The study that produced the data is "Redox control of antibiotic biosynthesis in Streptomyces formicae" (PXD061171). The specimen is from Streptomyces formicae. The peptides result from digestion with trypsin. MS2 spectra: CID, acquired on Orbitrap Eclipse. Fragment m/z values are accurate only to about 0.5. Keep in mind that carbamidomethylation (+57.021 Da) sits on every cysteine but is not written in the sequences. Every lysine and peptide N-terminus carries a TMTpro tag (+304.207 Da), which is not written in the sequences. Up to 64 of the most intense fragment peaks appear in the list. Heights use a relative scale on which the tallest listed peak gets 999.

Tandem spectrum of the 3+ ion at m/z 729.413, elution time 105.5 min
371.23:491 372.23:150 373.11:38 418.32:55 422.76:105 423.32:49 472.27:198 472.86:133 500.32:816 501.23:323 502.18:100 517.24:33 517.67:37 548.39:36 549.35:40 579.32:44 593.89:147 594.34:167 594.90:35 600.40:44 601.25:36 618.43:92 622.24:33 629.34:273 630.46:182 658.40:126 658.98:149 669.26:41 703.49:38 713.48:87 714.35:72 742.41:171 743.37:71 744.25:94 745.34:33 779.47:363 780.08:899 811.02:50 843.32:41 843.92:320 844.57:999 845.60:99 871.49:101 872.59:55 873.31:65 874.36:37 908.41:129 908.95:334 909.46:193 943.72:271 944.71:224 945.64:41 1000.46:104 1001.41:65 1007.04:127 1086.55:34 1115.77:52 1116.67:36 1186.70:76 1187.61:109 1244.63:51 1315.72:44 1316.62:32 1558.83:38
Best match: LVTILVGDAEEIEEPVR, 99%
Modifications: only the fixed ones; Theoretical neutral mass: 2185.2167 Da; Matched intensity: 65%; Cleavages seen: 13 of 16; Source protein: Zinc protease (KY5_5974, A0A291QHB9); Neutral mass: 2185.217 Da
Fragment ions:
y3 371.23
y3+i 372.23
b1 418.32
b5^2 422.76
y4 500.32
y4+i 501.23
b2 517.24
b8-H2O^2 549.35
y10^2 or b9^2 593.89
b3-H2O 600.40
b3 618.43
y11^2 622.24
y5 629.34
b10^2 658.40
a4 703.49
b4-H2O 713.48
y6 742.41
y6+i 743.37
b12^2 779.47
b13^2 843.92
b5 844.57
b5+i 845.60
y7 871.49
y7+i 872.59
b14^2 908.95
b6 943.72
y8 1000.46
y8+i 1001.41
b16^2 1007.04
b8 1115.77
b8+i 1116.67
b9 1186.70
b10 1315.72
b10+i 1316.62